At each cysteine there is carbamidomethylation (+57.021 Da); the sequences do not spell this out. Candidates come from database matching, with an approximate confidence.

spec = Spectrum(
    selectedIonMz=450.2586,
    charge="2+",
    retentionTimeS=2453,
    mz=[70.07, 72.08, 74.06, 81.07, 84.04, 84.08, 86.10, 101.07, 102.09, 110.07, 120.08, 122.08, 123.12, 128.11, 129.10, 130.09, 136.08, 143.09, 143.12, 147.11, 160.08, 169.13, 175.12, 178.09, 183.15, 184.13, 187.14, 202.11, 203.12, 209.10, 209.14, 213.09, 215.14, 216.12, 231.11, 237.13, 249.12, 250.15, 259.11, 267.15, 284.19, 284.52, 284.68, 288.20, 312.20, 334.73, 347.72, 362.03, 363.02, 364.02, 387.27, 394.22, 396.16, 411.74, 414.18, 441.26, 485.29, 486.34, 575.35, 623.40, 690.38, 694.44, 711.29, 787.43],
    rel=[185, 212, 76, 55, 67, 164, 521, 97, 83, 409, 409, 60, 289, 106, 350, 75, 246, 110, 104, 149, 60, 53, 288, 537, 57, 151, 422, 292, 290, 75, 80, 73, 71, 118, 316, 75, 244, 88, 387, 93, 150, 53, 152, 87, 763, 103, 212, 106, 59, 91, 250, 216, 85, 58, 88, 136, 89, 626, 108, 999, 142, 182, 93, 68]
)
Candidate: (+42.01)-YAHVVLR (85%)
Formula: C42H66N12O10
Cleavages seen: 6 of 6
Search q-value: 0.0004
What each peak is: 72.08: immonium V, 86.10: immonium L/I, 110.07: immonium H, 136.08: immonium Y, 175.12: y1, 178.09: a1, 209.10: int. AH, 209.14: int. HV-CO, 237.13: int. HV, 249.12: a2, 259.11: b2-H2O, 288.20: y2, 312.20: y5^2, 347.72: y6^2, 387.27: y3, 396.16: b3-H2O, 414.18: b3, 441.26: prec-H2O^2, 486.34: y4, 623.40: y5, 694.44: y6

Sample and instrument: Derived from Mus musculus. Digested with trypsin. For these measurements the instrument was Q Exactive HF and fragmentation was done by HCD.